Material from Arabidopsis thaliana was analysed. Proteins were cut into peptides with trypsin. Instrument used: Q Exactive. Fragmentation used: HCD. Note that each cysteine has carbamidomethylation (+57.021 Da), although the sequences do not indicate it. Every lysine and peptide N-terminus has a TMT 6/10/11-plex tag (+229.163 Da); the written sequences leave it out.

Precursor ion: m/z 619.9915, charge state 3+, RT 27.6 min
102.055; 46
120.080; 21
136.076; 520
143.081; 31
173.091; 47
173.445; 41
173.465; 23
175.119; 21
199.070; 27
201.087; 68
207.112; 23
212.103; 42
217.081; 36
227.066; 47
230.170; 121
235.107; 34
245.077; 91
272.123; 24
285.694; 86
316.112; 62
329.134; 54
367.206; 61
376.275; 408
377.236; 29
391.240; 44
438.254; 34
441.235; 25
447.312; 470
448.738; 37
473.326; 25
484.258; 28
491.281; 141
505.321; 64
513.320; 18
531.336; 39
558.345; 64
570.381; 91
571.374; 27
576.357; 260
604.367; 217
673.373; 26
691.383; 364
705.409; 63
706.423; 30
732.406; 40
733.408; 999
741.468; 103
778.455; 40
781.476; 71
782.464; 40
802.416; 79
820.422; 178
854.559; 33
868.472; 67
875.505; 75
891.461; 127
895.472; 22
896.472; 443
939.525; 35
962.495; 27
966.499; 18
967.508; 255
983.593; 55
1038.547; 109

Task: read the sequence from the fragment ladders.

The neutral mass calculated from the precursor m/z 619.9915 and charge 3+ is 1856.953 Da.

y series, C-terminal residue first, counted from water plus a proton (19.018):
y1 376.275: +357.257 = K(+229.16)
y2 447.312: +71.037 = A
y3 576.357: +129.045 = E
y4 691.383: +115.026 = D
y5 820.422: +129.039 = E
y6 891.461: +71.039 = A
y7 962.495: +71.034 = A
From the last y ion to the whole peptide (MH+): 895.46 = a gap, left open

Start at 1.007 (a proton) and follow the b series from the N-terminus:
b1 377.236: +376.229 = F with the terminal +229.16
b2 491.281: +114.045 = N
b3 604.367: +113.086 = L/I
b4 733.408: +129.041 = E
b5 896.472: +163.064 = Y
b6 967.508: +71.036 = A
b7 1038.547: +71.039 = A

Peptide matched to the spectrum: FNLEYAAEDEAK, computed mass 1856.956 Da. The masses do not tell L from I, so that choice is not read from the ladders.

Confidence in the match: very high, 99%
Fragment assignments: 733.41: b4 | 136.08: immonium Y | 447.31: y2 | 896.47: b5 | 376.28: y1 | 691.38: y4 | 576.36: y3 | 967.51: b6 | 604.37: b3 | 820.42: y5 | 491.28: b2 | 891.46: y6 | 230.17: tag ion | 1038.55: b7 | 245.08: int. ED | 802.42: y5-18 | 201.09: int. AE | 868.47: a5 | 558.35: y3-18 | 705.41: a4 | 316.11: int. AED | 173.09: int. AE-28 | 227.07: int. ED-18 | 102.06: immonium E | 217.08: int. ED-28 | 235.11: int. YA | 143.08: int. AA | 377.24: b1 | 962.50: y7 | 673.37: y4-18 | 272.12: int. AAE | 207.11: int. YA-28 | 120.08: immonium F
Likely co-fragmented peptide: ITSPLLEPSSVEK/3 at m/z 620.04, with 505.32: y2 | 531.34: b3 | 741.47: b5 | 778.46: y5 | 854.56: b6 | 875.51: y6 | 983.59: b7